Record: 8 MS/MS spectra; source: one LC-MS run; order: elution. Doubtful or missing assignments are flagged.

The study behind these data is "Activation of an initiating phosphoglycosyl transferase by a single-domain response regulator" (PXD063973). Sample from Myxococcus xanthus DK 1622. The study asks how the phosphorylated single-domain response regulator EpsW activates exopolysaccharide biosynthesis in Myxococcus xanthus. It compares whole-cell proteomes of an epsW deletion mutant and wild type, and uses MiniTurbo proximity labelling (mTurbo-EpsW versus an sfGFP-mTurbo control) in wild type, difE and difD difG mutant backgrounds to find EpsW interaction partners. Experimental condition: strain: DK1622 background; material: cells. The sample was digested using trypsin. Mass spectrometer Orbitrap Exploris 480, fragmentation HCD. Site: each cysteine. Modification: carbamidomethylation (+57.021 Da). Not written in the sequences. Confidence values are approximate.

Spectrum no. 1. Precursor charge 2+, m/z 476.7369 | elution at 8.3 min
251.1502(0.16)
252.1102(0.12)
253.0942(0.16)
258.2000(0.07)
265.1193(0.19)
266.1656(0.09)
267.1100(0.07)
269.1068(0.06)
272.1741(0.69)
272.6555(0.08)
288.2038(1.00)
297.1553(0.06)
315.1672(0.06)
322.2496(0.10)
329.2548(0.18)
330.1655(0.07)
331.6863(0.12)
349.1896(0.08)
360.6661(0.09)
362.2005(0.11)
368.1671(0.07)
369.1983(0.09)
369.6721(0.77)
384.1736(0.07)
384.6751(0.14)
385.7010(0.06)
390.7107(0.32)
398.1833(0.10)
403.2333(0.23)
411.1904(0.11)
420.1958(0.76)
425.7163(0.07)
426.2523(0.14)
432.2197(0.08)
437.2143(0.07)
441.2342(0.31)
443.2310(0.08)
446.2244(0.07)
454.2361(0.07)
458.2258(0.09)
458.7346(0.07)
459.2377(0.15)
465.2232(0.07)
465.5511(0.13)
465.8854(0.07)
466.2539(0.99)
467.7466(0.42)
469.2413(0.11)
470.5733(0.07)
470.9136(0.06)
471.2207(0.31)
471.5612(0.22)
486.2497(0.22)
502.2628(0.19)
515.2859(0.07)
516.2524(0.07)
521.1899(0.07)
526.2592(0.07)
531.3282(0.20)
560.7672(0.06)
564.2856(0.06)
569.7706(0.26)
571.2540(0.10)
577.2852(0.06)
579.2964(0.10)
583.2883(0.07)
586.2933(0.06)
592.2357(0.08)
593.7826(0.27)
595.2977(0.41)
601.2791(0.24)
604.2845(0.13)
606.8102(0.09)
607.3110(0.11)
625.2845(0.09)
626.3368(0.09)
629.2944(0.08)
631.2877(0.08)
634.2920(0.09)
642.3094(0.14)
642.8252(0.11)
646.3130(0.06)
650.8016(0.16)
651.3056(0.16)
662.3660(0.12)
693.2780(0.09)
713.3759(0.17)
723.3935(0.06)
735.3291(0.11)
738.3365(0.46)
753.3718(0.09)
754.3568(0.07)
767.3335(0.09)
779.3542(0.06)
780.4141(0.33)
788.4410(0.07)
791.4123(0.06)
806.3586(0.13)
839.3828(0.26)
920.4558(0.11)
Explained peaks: y6^2 (369.6721), y7^2 (420.1958), y6 (738.3365), y7 (839.3828), y5 (601.2791), y4 (486.2497), b7 (806.3586), b5 (604.2845), b6 (735.3291), y7-H2O^2 (411.1904), y6-H2O^2 (360.6661), y3 (349.1896), internal HDHM (521.1899), b6^2 (368.1671)
Best hit: ITHDHMAK (very high, 99%)
Precursor error: -0.4 ppm
Share of listed intensity explained: 22%
Organism: Myxococcus xanthus

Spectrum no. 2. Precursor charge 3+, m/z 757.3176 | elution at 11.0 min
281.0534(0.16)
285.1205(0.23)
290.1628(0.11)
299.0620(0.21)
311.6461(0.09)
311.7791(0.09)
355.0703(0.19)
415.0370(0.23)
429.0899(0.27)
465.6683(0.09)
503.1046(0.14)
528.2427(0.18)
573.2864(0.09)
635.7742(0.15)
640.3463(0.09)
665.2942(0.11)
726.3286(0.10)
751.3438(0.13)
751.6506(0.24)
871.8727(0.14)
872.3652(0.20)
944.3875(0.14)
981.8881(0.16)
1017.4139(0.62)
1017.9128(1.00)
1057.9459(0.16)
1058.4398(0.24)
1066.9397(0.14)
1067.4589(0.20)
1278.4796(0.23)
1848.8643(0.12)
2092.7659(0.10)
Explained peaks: y19^2 M+1 (1017.9128), y19^2 (1017.4139), prec-NH3^3 (751.6506), y20-NH3^2 (1058.4398), y2 (285.1205), y5 (528.2427), b20^2 (1057.9459), y18^2 (981.8881), b12^2 (635.7742), b16^2 (871.8727), y20^2 (1066.9397), b3-H2O (290.1628), b7-H2O^2 (311.6461)
Best hit: HVASTGSRDDEDEDLDSGVEH (high, 90%)
Precursor error: -2.5 ppm
Share of listed intensity explained: 55%
Organism: Myxococcus xanthus

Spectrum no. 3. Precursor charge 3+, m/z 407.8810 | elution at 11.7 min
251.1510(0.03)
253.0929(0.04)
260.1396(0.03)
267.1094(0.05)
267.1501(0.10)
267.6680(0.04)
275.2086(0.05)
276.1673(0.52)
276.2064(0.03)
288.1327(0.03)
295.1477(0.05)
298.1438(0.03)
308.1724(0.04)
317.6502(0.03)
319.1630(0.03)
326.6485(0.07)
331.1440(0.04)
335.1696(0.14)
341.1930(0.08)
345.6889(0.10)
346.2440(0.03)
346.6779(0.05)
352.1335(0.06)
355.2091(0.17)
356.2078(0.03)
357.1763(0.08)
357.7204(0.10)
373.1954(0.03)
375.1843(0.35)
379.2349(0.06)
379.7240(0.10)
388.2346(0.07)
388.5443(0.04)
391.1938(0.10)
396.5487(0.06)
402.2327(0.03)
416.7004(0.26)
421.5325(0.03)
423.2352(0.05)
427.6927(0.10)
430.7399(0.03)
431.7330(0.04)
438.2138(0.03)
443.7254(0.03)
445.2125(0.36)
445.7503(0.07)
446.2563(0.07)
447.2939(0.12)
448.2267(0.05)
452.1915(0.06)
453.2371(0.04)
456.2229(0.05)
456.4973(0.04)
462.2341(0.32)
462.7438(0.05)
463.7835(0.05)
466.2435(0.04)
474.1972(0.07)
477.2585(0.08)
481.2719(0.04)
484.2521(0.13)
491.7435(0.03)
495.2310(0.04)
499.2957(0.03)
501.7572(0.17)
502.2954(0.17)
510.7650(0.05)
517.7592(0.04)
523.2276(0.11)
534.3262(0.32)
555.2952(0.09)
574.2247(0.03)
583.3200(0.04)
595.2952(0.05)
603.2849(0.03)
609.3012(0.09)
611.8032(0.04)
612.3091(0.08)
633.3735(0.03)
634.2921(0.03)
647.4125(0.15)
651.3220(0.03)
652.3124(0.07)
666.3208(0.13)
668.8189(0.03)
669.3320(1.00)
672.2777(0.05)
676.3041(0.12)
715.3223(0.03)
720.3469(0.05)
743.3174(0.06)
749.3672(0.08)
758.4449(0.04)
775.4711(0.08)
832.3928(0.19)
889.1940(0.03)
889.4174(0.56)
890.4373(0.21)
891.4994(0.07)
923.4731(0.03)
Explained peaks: y5 (534.3262), y9^2 (502.2954), y6 (647.4125), y4 (447.2939), y7-NH3^2 (379.7240), y7 (775.4711), y8^2 M+1 (446.2563), y8^2 (445.7503), y7^2 (388.2346), y7-H2O^2 (379.2349), y2 (275.2086), b3 (331.1440), y7-NH3 (758.4449), y5^2 (267.6680), y10^3 (388.5443), y3 (346.2440), b5 (574.2247)
Best hit: GCIDQLSTAKK isolated at M+1 (high, 90%)
Share of listed intensity explained: 15%
Organism: Myxococcus xanthus

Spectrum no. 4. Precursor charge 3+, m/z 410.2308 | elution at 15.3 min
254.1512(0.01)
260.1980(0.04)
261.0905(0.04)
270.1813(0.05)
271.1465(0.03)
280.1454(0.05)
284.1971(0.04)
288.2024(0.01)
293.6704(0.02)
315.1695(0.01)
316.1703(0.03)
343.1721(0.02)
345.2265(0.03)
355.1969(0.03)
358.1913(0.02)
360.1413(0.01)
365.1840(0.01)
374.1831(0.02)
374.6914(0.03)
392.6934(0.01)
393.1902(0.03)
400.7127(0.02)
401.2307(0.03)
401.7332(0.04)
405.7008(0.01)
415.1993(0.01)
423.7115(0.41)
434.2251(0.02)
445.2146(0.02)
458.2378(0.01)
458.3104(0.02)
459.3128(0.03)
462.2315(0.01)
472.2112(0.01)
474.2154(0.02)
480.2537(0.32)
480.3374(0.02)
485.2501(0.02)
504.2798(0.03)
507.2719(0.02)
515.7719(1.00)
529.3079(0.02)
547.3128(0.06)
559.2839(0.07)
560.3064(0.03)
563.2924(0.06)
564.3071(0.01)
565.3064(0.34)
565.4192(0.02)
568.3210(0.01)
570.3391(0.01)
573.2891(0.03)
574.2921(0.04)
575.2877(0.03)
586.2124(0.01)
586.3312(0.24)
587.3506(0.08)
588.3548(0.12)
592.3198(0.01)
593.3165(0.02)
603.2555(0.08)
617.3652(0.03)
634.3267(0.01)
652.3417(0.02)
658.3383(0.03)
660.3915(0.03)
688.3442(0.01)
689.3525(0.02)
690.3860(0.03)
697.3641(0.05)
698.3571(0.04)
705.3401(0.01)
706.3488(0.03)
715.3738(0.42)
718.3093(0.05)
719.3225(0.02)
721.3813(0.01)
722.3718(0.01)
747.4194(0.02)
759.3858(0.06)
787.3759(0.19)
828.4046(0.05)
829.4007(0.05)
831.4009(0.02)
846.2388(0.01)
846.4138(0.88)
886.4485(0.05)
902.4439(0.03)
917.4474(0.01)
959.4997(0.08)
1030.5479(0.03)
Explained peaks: y9^2 (515.7719), y7 (846.4138), y6 (715.3738), y7^2 (423.7115), y10^2 (565.3064), y8^2 (480.2537), y5 (586.3312), y8 (959.4997), b3 (270.1813), y6-H2O (697.3641), y7-H2O M+1 (829.4007), y7-H2O (828.4046), internal ME (261.0905), internal VAI (284.1971), internal AIM (316.1703), y3-H2O (355.1969), internal MEGR (474.2154), y6^2 (358.1913), internal EGR (343.1721), y5^2 (293.6704), y4 (529.3079), internal AIME (445.2146), y5-H2O (568.3210), y7-NH3^2 (415.1993)
Best hit: VVAIMEGREPK (high, 90%)
Precursor error: +4.9 ppm
Share of listed intensity explained: 67%
Organism: Myxococcus xanthus

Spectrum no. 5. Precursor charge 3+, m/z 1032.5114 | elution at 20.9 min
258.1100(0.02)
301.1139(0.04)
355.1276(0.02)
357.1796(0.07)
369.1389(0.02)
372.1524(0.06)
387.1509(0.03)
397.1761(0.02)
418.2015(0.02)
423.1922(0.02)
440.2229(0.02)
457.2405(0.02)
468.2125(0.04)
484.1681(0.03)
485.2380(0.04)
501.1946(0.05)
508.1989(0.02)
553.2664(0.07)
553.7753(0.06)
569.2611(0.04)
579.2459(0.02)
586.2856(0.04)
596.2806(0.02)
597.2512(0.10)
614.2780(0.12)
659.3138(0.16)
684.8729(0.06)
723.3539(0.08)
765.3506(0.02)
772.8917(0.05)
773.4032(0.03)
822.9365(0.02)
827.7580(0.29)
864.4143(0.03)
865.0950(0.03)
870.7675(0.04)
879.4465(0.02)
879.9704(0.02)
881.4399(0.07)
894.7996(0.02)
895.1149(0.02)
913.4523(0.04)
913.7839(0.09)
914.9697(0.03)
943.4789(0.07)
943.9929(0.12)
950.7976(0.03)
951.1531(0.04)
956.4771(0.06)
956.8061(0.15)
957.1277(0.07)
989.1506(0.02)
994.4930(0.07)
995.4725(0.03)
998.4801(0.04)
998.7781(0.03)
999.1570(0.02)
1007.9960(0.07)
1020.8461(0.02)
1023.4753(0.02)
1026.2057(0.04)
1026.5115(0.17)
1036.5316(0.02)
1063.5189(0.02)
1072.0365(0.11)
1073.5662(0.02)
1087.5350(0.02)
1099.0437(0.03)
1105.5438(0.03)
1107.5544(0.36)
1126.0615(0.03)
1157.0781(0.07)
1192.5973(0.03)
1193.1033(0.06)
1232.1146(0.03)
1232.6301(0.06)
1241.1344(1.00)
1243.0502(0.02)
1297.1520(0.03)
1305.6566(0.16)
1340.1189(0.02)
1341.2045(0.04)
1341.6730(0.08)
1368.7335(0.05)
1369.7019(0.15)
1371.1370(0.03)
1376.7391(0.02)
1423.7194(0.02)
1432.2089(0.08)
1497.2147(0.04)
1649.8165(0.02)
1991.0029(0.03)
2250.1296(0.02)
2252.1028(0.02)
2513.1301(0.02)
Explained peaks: y24^2 (1241.1344), y21^2 (1107.5544), prec-NH3^3 (1026.5115), y25^2 (1305.6566), y12^2 (659.3138), y28^3 M+1 (956.8061), y27^2 (1369.7019), b6 (614.2780), y20^2 (1072.0365), b6-NH3 (597.2512), y27^3 M+1 (913.7839), y13^2 (723.3539), b28^2 (1432.2089), y18^2 (943.4789), y10^2 (553.2664), y22^2 (1157.0781), b3 (357.1796), y19^2 (1007.9960), b9 (881.4399), y28^3 (956.4771), y24-NH3^2 (1232.6301), internal NEGA (372.1524), y23^2 M+1 (1193.1033), y14^2 (772.8917), b5 (485.2380), a6 (586.2856), internal NEG (301.1139), b5-NH3 (468.2125), y27^3 (913.4523), y10 (1105.5438), internal EGAE (387.1509), y24-H2O^2 (1232.1146), y17^2 (914.9697), y21-NH3^2 (1099.0437), y23^2 (1192.5973), y25-NH3^2 (1297.1520), b9-NH3 (864.4143), internal QE (258.1100), b4-NH3 (397.1761), b11-NH3 (1063.5189), y4 (418.2015), y16^2 (879.4465), b17 (1649.8165), b8-NH3 (765.3506), y10-H2O (1087.5350), a5 (457.2405)
Best hit: LNEGAEPAVAQEGANVVKPDSARPFEADGR isolated at M+1 (very high, 99%)
Share of listed intensity explained: 68%
Organism: Myxococcus xanthus

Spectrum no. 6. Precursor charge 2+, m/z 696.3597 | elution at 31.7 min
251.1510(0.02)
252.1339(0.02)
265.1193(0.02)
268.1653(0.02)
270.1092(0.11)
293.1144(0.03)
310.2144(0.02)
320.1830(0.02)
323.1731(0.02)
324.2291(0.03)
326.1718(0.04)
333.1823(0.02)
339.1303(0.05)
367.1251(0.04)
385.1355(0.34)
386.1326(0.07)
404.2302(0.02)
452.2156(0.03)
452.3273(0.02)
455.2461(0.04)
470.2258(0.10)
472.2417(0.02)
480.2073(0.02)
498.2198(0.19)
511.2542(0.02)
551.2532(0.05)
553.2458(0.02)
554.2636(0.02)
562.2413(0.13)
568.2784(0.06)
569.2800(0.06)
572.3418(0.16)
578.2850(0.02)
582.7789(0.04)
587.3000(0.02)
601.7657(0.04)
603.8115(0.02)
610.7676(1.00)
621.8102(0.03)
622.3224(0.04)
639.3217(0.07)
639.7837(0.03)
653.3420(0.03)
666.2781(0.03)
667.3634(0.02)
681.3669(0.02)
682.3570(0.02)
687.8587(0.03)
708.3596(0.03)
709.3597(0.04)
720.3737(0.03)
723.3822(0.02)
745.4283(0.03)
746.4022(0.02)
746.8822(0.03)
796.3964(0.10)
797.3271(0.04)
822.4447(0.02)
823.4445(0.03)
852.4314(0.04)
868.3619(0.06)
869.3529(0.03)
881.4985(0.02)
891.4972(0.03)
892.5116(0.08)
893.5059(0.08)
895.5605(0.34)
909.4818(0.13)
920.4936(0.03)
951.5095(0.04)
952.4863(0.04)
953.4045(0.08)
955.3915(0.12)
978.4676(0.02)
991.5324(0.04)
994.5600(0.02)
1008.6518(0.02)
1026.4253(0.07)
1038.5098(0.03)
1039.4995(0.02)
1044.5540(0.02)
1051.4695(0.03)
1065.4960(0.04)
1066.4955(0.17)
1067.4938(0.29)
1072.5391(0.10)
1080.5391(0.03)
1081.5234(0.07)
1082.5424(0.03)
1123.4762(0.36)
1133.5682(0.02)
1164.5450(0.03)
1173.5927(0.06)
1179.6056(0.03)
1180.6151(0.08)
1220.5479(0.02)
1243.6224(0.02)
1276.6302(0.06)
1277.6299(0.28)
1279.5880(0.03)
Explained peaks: b8 (909.4818), b9 (1072.5391), b7 (796.3964), b10 (1173.5927), b8^2 (455.2461), prec-NH3^2 (687.8587), b11-H2O^2 (621.8102), a9 (1044.5540), y3 (320.1830), b10^2 (587.3000), b5 (554.2636)
Best hit: DNRPALELYTSL (low, 45%) / DNRAPLELYTSL (very low, 5%)
The peaks leave doubt about the order of one residue pair.

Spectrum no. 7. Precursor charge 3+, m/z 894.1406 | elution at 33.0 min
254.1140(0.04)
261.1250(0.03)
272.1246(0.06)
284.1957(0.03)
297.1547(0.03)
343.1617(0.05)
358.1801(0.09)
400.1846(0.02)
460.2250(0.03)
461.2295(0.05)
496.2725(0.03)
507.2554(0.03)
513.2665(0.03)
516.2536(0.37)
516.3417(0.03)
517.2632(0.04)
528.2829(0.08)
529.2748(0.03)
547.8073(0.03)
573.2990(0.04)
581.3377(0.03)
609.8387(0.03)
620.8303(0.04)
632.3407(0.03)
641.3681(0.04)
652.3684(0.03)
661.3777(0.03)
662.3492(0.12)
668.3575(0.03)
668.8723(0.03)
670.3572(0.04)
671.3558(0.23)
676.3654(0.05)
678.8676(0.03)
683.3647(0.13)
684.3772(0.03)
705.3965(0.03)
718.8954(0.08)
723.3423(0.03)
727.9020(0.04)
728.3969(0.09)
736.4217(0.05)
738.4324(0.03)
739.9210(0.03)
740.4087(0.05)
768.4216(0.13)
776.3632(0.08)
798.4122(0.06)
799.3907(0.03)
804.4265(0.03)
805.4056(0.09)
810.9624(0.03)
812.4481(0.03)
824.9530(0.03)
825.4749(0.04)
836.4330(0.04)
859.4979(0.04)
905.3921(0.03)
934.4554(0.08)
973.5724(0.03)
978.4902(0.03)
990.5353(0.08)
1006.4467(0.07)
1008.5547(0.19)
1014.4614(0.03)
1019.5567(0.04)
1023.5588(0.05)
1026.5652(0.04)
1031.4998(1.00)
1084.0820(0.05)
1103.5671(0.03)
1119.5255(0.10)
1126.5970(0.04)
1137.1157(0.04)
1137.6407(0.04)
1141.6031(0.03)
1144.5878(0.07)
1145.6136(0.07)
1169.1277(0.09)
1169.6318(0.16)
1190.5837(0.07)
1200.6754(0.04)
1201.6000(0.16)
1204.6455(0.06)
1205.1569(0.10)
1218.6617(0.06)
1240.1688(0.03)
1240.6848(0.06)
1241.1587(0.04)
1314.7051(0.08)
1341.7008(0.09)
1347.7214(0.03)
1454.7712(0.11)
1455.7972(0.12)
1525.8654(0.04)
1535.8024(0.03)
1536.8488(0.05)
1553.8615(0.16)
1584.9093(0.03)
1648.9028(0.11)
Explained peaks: y9 (1031.4998), y9^2 (516.2536), b10 (1008.5547), y21^2 M+1 (1169.6318), y11 (1201.6000), b13^2 (683.3647), b15^2 (768.4216), b16 (1648.9028), y22^2 M+1 (1205.1569), internal PLM(+15.99) (358.1801), y21^2 (1169.1277), y7 (805.4056), b10-H2O (990.5353), y8 (934.4554), internal PLM(+15.99)LG (528.2829), y12 (1314.7051), y10 (1144.5878), y22^2 (1204.6455), b3 (272.1246), b8 (798.4122), y6 (676.3654), y19^2 (1084.0820), b4 (343.1617), y15^2 (836.4330), b3-H2O (254.1140), y18^2 (1019.5567), b12-H2O (1200.6754), internal PLM(+15.99)LGL (641.3681), b13-H2O (1347.7214), b16-CH4SO (1584.9093), y9-NH3 (1014.4614), b6 (513.2665), y9-H2O^2 (507.2554), b10-NH3^2 (496.2725), b15 (1535.8024), y23^2 (1240.1688), internal LM(+15.99) (261.1250), b12^2 (609.8387), b16^2 (824.9530), internal LGL (284.1957), b5 (400.1846)
Best hit: EAAAGLERPLPLM(+15.99)LGLPEETELSAR isolated at M+1 (very high, 99%)
Share of listed intensity explained: 56%
Organism: Myxococcus xanthus

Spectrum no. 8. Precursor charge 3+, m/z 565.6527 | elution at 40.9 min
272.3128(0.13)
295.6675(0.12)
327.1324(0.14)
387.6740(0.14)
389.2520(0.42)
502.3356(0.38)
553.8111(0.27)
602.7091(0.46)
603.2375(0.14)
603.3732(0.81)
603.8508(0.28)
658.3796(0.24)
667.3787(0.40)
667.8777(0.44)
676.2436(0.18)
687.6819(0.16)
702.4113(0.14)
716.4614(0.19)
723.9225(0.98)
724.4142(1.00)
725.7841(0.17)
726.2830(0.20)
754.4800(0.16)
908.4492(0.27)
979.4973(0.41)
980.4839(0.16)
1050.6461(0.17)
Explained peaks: y13^2 (723.9225), y5 (603.3732), y12^2 M+1 (667.8777), y3 (389.2520), b9 (979.4973), y12^2 (667.3787), y4 (502.3356), y10^2 (553.8111), b8 (908.4492), y12-H2O^2 (658.3796), y6 (716.4614)
Best hit: TFLQVAPEALTLLTR + a sodium ion in place of a proton (+21.982 Da) (site open) (high, 90%)
Organism: Myxococcus xanthus